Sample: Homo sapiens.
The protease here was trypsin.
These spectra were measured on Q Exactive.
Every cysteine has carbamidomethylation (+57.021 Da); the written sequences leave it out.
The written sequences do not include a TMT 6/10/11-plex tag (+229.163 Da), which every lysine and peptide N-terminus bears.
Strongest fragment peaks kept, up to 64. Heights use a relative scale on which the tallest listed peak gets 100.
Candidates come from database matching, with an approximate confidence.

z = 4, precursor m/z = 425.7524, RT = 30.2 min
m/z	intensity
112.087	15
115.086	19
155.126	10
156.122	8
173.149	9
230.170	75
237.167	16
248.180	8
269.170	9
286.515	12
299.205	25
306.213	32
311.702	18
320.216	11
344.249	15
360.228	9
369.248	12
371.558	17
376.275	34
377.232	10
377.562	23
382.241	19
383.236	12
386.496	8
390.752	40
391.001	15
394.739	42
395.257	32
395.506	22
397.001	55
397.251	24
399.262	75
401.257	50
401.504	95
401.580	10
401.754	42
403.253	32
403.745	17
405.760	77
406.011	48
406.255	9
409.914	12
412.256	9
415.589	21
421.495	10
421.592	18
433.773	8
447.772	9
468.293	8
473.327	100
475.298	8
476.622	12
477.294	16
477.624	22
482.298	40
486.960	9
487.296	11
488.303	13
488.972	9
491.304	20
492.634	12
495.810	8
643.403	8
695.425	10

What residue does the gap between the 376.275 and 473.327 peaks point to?
Observed 97.052, residue mass 97.053, matched to proline (P).

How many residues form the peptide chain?
Length: 10 residues.

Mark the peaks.
376.275 -> y1 +K | 473.327 -> y2 +P | 237.167 -> y2^2 | 399.262 -> y5^2 +PAR | 320.216 -> b3^2 +RPR | 390.752 -> y5-NH3^2 | 433.773 -> y6-H3PO4^2 | 482.298 -> y7-H3PO4^2 | 311.702 -> b3-NH3^2 | 360.228 -> b4-NH3^2 | 403.253 -> b5-H3PO4^2 | 487.296 -> b7-H3PO4^2 | 401.257 -> precursor-H3PO4^4 | 421.495 -> precursor-NH3^4 | 112.087 -> R-NH3 immonium | 230.170 -> cleaved tag | 401.504 -> precursor-H3PO4^4 iso1 | 401.754 -> precursor-H3PO4^4 iso2

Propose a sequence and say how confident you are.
{"RPRPS[Phospho]PARPK": "secure"}

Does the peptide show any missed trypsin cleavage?
Zero.

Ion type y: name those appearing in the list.
y1, y2 and y5.

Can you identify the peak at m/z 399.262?
m/z 399.262 is due to y5^2, that is, the last 5 residues (PARPK), charge 2+.